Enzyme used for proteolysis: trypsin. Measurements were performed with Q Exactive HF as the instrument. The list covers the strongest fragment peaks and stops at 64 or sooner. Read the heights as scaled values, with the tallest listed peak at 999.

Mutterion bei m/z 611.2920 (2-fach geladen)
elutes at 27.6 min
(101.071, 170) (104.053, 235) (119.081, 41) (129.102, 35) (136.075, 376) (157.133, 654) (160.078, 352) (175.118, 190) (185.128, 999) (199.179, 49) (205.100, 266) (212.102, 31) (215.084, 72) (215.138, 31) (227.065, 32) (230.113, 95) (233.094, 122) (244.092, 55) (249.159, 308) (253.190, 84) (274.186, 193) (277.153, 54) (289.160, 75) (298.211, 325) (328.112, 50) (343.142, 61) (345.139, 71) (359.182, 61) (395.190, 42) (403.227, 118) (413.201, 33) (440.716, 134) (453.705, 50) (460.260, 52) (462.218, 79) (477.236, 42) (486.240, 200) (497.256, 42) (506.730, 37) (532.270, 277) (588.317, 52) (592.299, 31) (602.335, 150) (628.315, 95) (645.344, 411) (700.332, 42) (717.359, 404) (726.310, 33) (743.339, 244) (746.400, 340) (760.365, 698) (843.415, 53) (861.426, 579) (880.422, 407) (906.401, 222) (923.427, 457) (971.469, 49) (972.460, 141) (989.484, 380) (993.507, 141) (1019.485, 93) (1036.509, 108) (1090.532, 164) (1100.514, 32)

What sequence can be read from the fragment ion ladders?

With m/z 611.2920 and charge 2+, the precursor has a neutral mass of 1220.569 Da.

Starting from water plus a proton (19.018), the y series reads from the C-terminus:
y1 175.118: +156.100 = R
y2 274.186: +99.068 = V
y3 403.227: +129.041 = E
y4 532.270: +129.043 = E
y6 746.400: +214.130 = possibly L/I + T
y7 861.426: +115.026 = D
y8 989.484: +128.058 = Q
y9 1090.532: +101.048 = T
From the last y ion to the whole peptide (MH+): 131.04 = M

Partial sequence: MTQD<214.130>EEVR.

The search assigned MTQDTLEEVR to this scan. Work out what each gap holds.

214.130: TL, 214.132 by calculation
Its calculated mass is 1220.571 Da, and the precursor gives 1220.569.

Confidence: 0.99
Labelled peaks: 101.071 (Q immonium), 104.053 (M immonium), 175.118 (y1+), 205.100 (a2+), 215.084 (b2-H2O+), 233.094 (b2+), 274.186 (y2+), 343.142 (b3-H2O+), 345.139 (int. TQD), 403.227 (y3+), 486.240 (y8-H2O++), 532.270 (y4+), 746.400 (y6+), 843.415 (y7-H2O+), 861.426 (y7+), 971.469 (y8-H2O+), 972.460 (y8-NH3+), 989.484 (y8+), 1090.532 (y9+)